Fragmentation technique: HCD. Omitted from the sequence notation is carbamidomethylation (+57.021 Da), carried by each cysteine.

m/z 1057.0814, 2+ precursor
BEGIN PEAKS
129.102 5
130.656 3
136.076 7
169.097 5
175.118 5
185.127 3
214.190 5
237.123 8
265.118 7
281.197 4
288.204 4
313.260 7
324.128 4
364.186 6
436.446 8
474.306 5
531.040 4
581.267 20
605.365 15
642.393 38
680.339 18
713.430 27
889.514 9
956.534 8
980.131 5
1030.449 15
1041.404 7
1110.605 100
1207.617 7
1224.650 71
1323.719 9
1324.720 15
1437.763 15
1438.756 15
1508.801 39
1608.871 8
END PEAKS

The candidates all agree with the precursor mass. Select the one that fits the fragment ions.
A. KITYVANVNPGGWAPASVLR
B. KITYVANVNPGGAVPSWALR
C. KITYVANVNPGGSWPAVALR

(A)
Ion matches (b and y): 13 for A, 10 for B and 10 for C.

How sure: 0.99
Labelled peaks: 175.12 = y1; 288.20 = y2; 474.31 = y4; 642.39 = y6; 713.43 = y7; 956.53 = y9; 1110.61 = y11; 1224.65 = y12; 1323.72 = y13; 1437.76 = y14; 1508.80 = y15; 605.37 = b5; 889.51 = b8; 1207.62 = y12-NH3; 214.19 = a2; 169.10 = internal AP; 237.12 = internal TY-CO; 265.12 = internal TY; 364.19 = internal TYV; 136.08 = imm Y; 1438.76 = y14 isotope